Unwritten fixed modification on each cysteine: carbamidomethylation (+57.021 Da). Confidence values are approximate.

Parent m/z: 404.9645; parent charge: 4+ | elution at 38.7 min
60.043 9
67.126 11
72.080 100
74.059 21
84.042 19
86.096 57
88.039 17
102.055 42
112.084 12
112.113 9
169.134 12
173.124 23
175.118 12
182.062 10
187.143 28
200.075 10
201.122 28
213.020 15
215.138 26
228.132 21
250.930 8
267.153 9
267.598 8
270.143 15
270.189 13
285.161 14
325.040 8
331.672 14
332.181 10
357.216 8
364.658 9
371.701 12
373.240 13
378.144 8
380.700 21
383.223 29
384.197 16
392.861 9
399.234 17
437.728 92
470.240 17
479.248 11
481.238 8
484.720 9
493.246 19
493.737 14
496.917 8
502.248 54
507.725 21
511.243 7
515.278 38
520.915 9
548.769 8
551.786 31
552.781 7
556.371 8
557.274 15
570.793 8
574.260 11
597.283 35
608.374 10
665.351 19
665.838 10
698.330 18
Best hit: LSSINVENVESNRR - firm
Elemental formula: C65H113N23O25; Theoretical neutral mass: 1615.8278 Da; Precursor error: +0.7 ppm; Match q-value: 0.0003
Annotation:
* 175.118 = y1
* 380.700 = y6++
* 437.728 = y7++
* 502.248 = y8++
* 551.786 = y9++
* 665.351 = y11++
* 201.122 = b2
* 515.278 = b5
* 371.701 = y6-H2O++
* 493.246 = y8-H2O++
* 493.737 = y8-NH3++
* 270.143 = b3-H2O
* 383.223 = b4-H2O
* 228.132 = int IN
* 60.043 = immonium S
* 72.080 = immonium V
* 86.096 = immonium L/I
* 102.055 = immonium E

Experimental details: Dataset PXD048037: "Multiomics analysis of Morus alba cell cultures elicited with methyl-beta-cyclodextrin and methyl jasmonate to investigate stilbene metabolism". The origin of the sample is Morus alba. Sample conditions: material: suspension culture cells; extract: total protein, phenol extraction, tryptic digest. The proteins had been digested by trypsin. Mass spectrometer 6550 iFunnel Q-TOF LC/MS, fragmentation CID.